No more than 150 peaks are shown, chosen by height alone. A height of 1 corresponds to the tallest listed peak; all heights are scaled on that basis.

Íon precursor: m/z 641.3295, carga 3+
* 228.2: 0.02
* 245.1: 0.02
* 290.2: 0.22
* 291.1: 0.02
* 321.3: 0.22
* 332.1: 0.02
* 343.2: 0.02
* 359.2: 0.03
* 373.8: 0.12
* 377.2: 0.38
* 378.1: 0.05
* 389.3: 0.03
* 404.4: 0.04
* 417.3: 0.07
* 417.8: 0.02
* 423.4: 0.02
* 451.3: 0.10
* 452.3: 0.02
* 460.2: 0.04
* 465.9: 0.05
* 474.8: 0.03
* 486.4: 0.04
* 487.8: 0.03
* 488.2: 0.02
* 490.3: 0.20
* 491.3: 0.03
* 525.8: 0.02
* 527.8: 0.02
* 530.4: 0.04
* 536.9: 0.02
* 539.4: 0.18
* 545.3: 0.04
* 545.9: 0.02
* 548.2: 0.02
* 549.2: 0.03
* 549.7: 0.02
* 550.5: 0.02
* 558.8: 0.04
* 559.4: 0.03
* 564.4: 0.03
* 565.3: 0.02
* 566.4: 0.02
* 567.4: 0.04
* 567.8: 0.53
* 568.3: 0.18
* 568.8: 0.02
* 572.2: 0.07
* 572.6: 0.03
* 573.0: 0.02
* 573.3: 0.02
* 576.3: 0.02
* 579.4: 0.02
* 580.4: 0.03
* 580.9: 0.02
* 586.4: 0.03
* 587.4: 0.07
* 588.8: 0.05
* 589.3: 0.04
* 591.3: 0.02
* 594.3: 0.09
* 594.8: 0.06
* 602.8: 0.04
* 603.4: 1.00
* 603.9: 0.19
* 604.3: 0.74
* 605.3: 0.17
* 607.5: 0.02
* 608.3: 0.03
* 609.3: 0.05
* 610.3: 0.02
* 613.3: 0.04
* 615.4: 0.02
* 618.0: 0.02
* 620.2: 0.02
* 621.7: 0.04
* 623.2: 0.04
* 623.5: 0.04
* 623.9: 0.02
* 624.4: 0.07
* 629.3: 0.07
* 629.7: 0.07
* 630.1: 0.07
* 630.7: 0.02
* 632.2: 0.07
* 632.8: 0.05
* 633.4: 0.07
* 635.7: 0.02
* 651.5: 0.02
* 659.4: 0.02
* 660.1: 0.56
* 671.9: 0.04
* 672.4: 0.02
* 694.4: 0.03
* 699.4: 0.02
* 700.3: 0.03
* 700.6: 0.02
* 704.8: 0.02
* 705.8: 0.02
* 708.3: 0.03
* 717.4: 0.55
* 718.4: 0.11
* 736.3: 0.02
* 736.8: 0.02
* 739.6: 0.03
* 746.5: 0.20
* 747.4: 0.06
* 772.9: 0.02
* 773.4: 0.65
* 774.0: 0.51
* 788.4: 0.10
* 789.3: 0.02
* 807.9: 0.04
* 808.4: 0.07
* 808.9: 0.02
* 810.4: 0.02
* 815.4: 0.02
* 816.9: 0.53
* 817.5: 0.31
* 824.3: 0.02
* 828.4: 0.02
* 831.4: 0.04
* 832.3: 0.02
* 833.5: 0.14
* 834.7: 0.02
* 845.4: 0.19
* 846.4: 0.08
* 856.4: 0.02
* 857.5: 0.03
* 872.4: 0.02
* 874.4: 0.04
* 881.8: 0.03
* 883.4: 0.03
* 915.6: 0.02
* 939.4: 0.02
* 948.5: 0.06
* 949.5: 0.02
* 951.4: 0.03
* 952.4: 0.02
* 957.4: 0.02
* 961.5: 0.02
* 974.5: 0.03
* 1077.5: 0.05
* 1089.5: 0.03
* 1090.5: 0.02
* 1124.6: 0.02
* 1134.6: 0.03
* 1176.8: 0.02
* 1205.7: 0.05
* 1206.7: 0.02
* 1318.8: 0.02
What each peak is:
290.2 y2
373.8 b4(2+)
377.2 y3
378.1 y3 isotope
404.4 b1
487.8 y9(2+)
490.3 y4
539.4 b7(2+)
545.3 y10(2+)
567.8 b8(2+)
588.8 y11(2+)
594.3 b9-H2O(2+)
603.4 b9(2+)
604.3 y5
605.3 y5 isotope
660.1 b10(2+)
699.4 y6-H2O
717.4 y6
718.4 y6 isotope
746.5 b4
747.4 b4 isotope
773.4 b12(2+)
788.4 y7
789.3 y7 isotope
816.9 b13(2+)
833.5 b5
845.4 y8
846.4 y8 isotope
948.5 b6
949.5 b6 isotope
974.5 y9
1077.5 b7
1089.5 y10
1090.5 y10 isotope
1134.6 b8
1205.7 b9
1206.7 b9 isotope
Plausible peptides:
- [TMTpro]-VDNLSDEGALNISDR (confidence 0.99)
Chemical formula: C73[13C]7H133N21[15N]2O31
Theoretical neutral mass: 1920.9713 Da
Matched intensity: 61%
Backbone bonds with an ion: 11 of 14
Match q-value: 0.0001
Protein: Protein transport protein Sec24A (SEC24A, O95486)
Taxon: Homo sapiens
Neutral mass: 1920.967 Da
Order taken from the database: D2-L4, D14-R15

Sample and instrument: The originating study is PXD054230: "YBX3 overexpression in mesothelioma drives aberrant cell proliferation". The specimen is from Homo sapiens. Recorded for this sample: material: cultured cells; mixed conditions: mesothelioma patient-derived cell lines 7T, 8T, 13T and healthy primary control cells. The proteins had been digested by trypsin. Which instrument and fragmentation? Orbitrap Fusion Lumos and CID. The fragment scans are low resolution (about ±0.5 m/z).